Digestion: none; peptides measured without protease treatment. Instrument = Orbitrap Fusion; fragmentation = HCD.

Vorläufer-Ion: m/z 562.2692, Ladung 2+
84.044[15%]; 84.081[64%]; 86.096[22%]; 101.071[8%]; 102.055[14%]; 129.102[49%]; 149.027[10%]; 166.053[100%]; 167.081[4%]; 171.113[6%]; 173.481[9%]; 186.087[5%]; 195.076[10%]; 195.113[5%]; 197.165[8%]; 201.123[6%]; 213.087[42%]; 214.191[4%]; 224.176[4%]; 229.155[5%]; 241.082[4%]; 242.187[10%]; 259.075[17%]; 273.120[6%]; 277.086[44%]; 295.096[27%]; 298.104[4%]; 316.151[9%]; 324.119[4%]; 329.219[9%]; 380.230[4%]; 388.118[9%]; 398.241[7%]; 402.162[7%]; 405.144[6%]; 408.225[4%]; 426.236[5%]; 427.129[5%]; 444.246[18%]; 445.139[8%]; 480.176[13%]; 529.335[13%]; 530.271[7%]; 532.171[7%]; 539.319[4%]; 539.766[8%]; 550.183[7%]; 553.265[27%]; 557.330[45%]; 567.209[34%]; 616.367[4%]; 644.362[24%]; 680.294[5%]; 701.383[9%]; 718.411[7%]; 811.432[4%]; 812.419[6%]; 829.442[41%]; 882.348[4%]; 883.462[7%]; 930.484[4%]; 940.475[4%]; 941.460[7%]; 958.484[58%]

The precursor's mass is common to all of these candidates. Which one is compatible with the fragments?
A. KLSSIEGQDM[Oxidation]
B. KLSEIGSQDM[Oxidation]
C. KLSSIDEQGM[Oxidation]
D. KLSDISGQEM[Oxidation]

Choice D, KLSDISGQEM[Oxidation]. Matched b and y fragment ions: 6 for A, 5 for B, 8 for C and 14 for D.

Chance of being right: 0.99
Peaks accounted for: E-H2O immonium (84.044); K-NH3 immonium (84.081); L/I immonium (86.096); Q immonium (101.071); E immonium (102.055); y1 (166.053); internal GQ (186.087); internal LS (201.123); a2 (214.191); b2-H2O (224.176); b2 (242.187); internal SGQ (273.120); y2-H2O (277.086); y2 (295.096); internal LSD (316.151); b3 (329.219); internal SGQE (402.162); y3-H2O (405.144); b4-H2O (426.236); b4 (444.246); y4 (480.176); a5 (529.335); precursor-CH4SO++ (530.271); b5-H2O (539.319); y5-NH3 (550.183); precursor-H2O++ (553.265); b5 (557.330); y5 (567.209); a6 (616.367); b6 (644.362); y6 (680.294); b7 (701.383); b8-H2O (811.432); b8-NH3 (812.419); b8 (829.442); y8 (882.348); a9 (930.484); b9-H2O (940.475); b9-NH3 (941.460); b9 (958.484)